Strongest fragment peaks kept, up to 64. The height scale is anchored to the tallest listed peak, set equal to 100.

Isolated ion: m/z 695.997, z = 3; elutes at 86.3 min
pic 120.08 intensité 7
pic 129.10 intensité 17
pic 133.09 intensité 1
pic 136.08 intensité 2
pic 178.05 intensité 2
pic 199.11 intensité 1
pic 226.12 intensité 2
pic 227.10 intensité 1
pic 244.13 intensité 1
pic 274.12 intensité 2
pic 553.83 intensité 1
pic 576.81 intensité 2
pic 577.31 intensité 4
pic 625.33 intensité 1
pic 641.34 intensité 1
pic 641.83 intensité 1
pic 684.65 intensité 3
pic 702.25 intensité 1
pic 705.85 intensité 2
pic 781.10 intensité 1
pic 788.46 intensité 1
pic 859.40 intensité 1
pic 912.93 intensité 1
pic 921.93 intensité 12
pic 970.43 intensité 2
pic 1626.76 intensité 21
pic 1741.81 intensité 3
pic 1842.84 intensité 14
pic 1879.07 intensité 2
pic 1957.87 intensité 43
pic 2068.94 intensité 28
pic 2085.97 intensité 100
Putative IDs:
- KDTDSEEEIREAFRVFD, probability 99%
PTMs: none
Chemical formula: C89H136N24O34
Monoisotopic mass: 2084.9651 Da
Bonds covered: 8 of 16
Observed mass: 2084.969 Da
Peak annotations: F immonium = 120.08, b2-H2O+ = 226.12, b2-NH3+ = 227.10, b2+ = 244.13, b5++ = 274.12, y9++ = 576.81, y10++ = 641.34, y11++ = 705.85, y15-H2O++ = 912.93, y15++ = 921.93, y16-H2O++ = 970.43, y13+ = 1626.76, y14+ = 1741.81, y15+ = 1842.84, y16+ = 1957.87, parent+ = 2085.97

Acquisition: The origin of the sample is Mus musculus. Keep in mind that nobody digested this sample with a protease before measuring it. Acquisition was done on Q Exactive.